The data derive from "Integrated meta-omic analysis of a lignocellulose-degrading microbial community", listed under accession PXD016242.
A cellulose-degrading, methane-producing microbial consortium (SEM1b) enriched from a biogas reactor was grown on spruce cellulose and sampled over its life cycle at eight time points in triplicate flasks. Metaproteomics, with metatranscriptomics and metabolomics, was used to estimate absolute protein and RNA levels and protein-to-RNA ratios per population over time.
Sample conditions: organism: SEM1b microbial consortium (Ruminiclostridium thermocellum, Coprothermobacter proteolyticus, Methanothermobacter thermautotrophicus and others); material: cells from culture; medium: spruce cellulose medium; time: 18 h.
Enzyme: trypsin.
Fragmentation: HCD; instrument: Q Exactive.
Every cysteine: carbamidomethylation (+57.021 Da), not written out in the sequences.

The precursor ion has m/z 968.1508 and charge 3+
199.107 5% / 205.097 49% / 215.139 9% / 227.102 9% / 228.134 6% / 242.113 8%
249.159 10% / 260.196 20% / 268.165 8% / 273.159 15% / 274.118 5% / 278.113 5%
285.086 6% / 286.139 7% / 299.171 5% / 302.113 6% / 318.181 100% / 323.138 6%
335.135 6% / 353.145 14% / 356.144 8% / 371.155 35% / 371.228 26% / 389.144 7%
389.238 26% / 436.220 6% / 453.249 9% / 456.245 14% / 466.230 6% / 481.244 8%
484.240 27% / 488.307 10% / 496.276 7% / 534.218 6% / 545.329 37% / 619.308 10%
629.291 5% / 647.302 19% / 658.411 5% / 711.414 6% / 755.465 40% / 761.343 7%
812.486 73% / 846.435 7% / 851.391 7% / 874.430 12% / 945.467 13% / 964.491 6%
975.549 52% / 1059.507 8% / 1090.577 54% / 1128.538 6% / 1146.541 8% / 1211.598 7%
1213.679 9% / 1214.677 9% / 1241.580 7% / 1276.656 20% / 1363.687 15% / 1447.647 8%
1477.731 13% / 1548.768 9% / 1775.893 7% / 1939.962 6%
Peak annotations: y2 (260.196), y3 (389.238), y4 (488.307), y5 (545.329), y6 (658.411), y7 (755.465), y8 (812.486), y9 (975.549), y10 (1090.577), y11 (1276.656), y12 (1363.687), y13 (1477.731), y14 (1548.768), y17 (1775.893), y23^2 (1211.598), b2 (205.097), b3 (318.181), b4 (481.244), b8 (851.391), b12 (1241.580), y3-H2O (371.228), a4 (453.249), internal GGL (228.134), internal PGS (242.113), internal GPL (268.165), internal SW (274.118), internal YGG (278.113), internal GVE (286.139), internal LAN (299.171), internal WD (302.113), internal PGSE (371.155), internal SWD (389.144), internal PGSEI (484.240), internal PLGVE (496.276), internal PGSEIY (647.302)
Matches:
1) GFIYPGSEIYGGLANSWDYGPLGVELK - high, 99%
PTMs: none
Precursor error: +2.8 ppm
Source protein: Glycine--tRNA ligase (glyQS, A3DF15)
Precursor neutral mass: 2901.431 Da
Order taken from the database: G1-F2, P5-E8, I9-Y10, L26-K27